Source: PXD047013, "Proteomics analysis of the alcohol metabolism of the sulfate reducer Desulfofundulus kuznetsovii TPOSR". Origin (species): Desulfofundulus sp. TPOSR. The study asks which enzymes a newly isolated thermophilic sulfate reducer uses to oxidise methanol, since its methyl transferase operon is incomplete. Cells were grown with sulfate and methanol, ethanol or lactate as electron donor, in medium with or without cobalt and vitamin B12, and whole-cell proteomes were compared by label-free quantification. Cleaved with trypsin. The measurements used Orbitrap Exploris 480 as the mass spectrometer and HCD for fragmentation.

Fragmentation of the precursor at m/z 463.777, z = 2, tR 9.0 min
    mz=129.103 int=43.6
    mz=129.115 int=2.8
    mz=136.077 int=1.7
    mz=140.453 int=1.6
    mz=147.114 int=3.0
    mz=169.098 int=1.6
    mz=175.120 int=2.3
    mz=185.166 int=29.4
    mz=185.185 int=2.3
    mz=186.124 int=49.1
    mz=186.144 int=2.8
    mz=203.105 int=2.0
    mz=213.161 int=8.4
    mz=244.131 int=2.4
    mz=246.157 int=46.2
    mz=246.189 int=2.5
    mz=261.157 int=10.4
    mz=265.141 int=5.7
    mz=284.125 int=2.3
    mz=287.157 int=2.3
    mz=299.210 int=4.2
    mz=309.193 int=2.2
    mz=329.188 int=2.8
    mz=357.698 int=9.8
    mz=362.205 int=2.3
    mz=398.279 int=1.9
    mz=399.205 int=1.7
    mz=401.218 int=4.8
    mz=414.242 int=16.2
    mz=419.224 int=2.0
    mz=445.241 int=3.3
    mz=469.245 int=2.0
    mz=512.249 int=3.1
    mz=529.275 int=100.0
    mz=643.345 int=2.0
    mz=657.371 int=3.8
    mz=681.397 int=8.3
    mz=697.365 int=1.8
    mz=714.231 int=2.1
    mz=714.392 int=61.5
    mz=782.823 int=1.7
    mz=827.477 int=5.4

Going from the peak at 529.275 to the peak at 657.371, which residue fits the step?
A difference of 128.096 is observed; it matches lysine (K), residue mass 128.095.

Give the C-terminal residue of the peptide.
Arginine, symbol R.

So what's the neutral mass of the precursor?
925.539 Da, i.e. (m/z − 1.00728) × 2.

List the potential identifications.
VLGKPADAR, firm, 99%

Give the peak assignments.
175.120 (y1); 246.157 (y2); 529.275 (y5); 265.141 (y5++); 657.371 (y6); 329.188 (y6++); 714.392 (y7); 357.698 (y7++); 827.477 (y8); 414.242 (y8++); 213.161 (b2); 398.279 (b4); 681.397 (b7); 512.249 (y5-NH3); 697.365 (y7-NH3); 185.166 (a2); 169.098 (internal PA); 186.124 (internal GK); 284.125 (internal PAD); 299.210 (internal LGK); 129.115 (imm(R))

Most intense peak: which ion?
You are looking at y5 at m/z 529.275, which corresponds to the last 5 residues (PADAR), charge 1+.

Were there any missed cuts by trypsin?
None.

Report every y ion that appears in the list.
y1, y2, y5, y6, y7 and y8.